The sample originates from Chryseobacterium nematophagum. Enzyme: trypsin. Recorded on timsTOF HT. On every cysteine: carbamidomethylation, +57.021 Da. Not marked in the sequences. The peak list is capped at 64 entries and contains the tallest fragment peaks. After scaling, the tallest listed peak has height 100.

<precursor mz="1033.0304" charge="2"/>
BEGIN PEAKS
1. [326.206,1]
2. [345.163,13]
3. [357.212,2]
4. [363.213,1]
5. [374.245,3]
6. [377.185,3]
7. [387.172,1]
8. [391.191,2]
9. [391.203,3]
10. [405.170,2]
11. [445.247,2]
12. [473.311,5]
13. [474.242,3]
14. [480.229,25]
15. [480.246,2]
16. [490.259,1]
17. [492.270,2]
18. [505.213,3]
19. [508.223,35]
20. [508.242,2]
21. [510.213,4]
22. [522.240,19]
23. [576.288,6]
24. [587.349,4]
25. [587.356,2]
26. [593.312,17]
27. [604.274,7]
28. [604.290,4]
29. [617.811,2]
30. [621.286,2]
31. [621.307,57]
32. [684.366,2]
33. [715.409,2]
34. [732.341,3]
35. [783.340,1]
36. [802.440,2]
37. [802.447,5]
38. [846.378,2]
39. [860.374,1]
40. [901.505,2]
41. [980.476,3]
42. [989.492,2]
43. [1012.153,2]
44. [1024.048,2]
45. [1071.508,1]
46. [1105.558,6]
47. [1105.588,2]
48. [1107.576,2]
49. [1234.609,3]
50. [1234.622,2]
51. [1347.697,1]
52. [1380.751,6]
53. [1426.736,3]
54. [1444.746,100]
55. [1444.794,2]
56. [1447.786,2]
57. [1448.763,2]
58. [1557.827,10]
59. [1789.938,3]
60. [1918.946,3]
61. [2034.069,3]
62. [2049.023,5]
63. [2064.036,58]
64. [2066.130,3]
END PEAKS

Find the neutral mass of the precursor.
The calculation (m/z − 1.00728) × 2 returns 2064.046 Da.

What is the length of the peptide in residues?
18 amino acid residues.

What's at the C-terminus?
K = lysine.

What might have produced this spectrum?
1. MVNYIPIEGM[Oxidation]VSQNVLNK, probability 99%

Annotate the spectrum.
345.163 b3, 357.212 y3-NH3, 374.245 y3, 377.185 internal-VNY, 473.311 y4, 480.229 a4, 508.223 b4, 587.349 y5, 593.312 a5, 604.274 b5-NH3, 617.811 y11++, 621.307 b5, 715.409 y6, 802.440 y7, 901.505 y8, 1105.558 y10, 1234.609 y11, 1347.697 y12, 1380.751 y13-CH4SO, 1426.736 y13-H2O, 1444.746 y13, 1557.827 y14, 1918.946 b17

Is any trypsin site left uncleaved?
Missed cleavages: none.

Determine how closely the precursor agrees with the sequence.
Calculated m/z: 1033.0265; error: +3.8 ppm.

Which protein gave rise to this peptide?
Uncharacterized protein (D1631_02835, A0A3M7TBQ4), residues 167 to 184 (other genes whose proteins hold it: 1).

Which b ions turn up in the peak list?
b3, b4, b5 and b17.